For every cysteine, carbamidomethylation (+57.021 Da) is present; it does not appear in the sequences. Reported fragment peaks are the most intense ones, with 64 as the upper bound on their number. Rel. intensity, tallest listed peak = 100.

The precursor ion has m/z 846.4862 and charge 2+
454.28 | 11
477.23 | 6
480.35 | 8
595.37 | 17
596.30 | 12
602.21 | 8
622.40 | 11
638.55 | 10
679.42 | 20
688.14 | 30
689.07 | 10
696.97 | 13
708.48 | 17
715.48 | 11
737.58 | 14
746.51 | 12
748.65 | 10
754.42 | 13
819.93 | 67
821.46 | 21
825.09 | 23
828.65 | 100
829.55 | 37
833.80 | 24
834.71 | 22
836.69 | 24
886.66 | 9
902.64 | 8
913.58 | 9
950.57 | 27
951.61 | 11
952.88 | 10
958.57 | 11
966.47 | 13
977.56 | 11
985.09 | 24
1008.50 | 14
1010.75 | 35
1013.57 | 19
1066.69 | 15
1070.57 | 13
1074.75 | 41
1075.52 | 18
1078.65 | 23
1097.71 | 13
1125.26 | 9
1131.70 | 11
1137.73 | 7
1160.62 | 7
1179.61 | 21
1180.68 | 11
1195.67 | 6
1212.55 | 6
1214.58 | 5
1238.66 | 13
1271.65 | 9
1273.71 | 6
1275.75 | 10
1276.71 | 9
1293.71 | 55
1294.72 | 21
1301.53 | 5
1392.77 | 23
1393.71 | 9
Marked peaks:
mz,ion
480.35,y4
595.37,y5
708.48,y6
821.46,y7
950.57,y8
1078.65,y9
1179.61,y10
1293.71,y11
1392.77,y12
696.97,y12^2+
746.51,y13^2+
1212.55,b11
1275.75,y11-H2O
966.47,b9-H2O
1195.67,b11-NH3
951.61,y8 isotope
1180.68,y10 isotope
1294.72,y11 isotope
1393.71,y12 isotope
Best match: EAVVNTQELLDLLVK[Label:13C(6)15N(2)]
Conf.: 99%
Mods: a heavy SILAC label on K15
Monoisotopic mass: 1690.9597 Da
Precursor error: -1.1 ppm
Cleavages seen: 10 of 14
Protein: Pre-mRNA-processing-splicing factor 8 (PRPF8, Q6P2Q9)
Residues: 1276-1290
Organism: Homo sapiens
Measured neutral mass: 1690.958 Da
Order not shown by the fragments: E1-A2, L12-K15

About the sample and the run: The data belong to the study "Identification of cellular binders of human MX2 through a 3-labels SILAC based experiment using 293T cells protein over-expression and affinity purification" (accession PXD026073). The sample comes from Homo sapiens. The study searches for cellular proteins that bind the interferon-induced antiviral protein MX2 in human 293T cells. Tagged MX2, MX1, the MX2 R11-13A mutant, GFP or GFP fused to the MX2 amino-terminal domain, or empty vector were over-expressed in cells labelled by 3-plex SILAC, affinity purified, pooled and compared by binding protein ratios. Conditions of this sample: strain: 293T; material: cell lysate; extract: streptavidin affinity purification. Proteolysis was carried out with trypsin. Instrument = LTQ Orbitrap Velos. Fragments were measured at unit resolution, so match them within 0.5 m/z.